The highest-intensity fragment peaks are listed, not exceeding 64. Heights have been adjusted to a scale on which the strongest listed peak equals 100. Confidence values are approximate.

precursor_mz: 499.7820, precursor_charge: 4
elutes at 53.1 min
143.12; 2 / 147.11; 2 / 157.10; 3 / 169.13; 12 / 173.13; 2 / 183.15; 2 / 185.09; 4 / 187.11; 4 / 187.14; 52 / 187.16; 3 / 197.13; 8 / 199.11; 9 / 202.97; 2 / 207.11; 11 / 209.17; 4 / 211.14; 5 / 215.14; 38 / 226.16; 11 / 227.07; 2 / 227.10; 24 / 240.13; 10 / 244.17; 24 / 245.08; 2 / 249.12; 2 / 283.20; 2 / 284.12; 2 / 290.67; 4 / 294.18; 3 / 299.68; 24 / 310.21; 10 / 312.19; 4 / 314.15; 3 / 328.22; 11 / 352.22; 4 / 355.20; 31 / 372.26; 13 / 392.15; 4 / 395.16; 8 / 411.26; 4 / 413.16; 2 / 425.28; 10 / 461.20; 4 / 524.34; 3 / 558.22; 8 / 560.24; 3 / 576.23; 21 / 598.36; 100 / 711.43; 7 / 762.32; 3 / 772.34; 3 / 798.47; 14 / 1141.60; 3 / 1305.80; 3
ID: TLLPVPSFEDVSIPEKPK - high
Formula: C93H150N20O28; Error: +3.0 ppm; Bond coverage: 10 of 17; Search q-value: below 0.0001; Organism: Homo sapiens; Stretches of unproven order: T1-L2, P6-V11, P14-E15
Annotation: 147.11 y1 | 157.10 int(PS-CO) | 183.15 int(LP-CO) | 185.09 int(PS) | 187.11 int(VS) | 187.14 a2 | 197.13 b2-H2O | 199.11 int(PE-CO) | 211.14 int(LP) | 215.14 b2 | 226.16 y2-H2O | 227.07 int(ED-H2O) | 227.10 int(PE) | 244.17 y2 | 245.08 int(ED) | 290.67 y5-H2O++ | 294.18 int(PVP) | 299.68 y5++ | 310.21 b3-H2O | 328.22 b3 | 355.20 int(PEK) | 372.26 y3 | 392.15 int(FED) | 425.28 b4 | 461.20 int(PSFE) | 524.34 b5 | 576.23 int(PSFED) | 598.36 y5 | 711.43 y6 | 798.47 y7

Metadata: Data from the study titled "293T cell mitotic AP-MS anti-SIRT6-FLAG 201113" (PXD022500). The sample is from Homo sapiens. Digested with trypsin. MS2 spectra: HCD, acquired on Q Exactive HF.